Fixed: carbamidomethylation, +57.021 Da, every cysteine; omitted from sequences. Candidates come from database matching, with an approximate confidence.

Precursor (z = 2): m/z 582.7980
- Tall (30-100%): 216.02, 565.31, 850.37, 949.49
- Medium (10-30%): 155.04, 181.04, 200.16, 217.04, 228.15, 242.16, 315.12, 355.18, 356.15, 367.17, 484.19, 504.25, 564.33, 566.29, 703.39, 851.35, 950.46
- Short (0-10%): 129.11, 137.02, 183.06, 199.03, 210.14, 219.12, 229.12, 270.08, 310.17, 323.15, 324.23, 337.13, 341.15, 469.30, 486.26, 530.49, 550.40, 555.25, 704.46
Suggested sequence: SQVFAQHPDK(+8.01) (prob. 99%)
Mods: a heavy SILAC label on K10; Elemental formula: C45[13C]6H77N13[15N]2O16; Calculated monoisotopic mass: 1163.5815 Da; Error: -0.0 ppm; Cleavages seen: 7 of 9; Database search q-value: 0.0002; Taxon: Saccharomyces cerevisiae
Fragment ions:
y1	155.04
y2	270.08
y3	367.17
y4	504.25
y6	703.39
y7	850.37
y8	949.49
b2	216.02
b3	315.12
y1-H2O	137.02
y4-H2O	486.26
b2-NH3	199.03
y6 isotope	704.46
y7 isotope	851.35
y8 isotope	950.46

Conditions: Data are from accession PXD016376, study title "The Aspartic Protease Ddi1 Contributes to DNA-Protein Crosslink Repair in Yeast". The sample was sourced from Saccharomyces cerevisiae. Sample details: material: chromatin fraction. Digest: trypsin. The fragmentation method was HCD, and the measurements were made on Orbitrap Fusion. The fragment scans are low resolution (about ±0.5 m/z).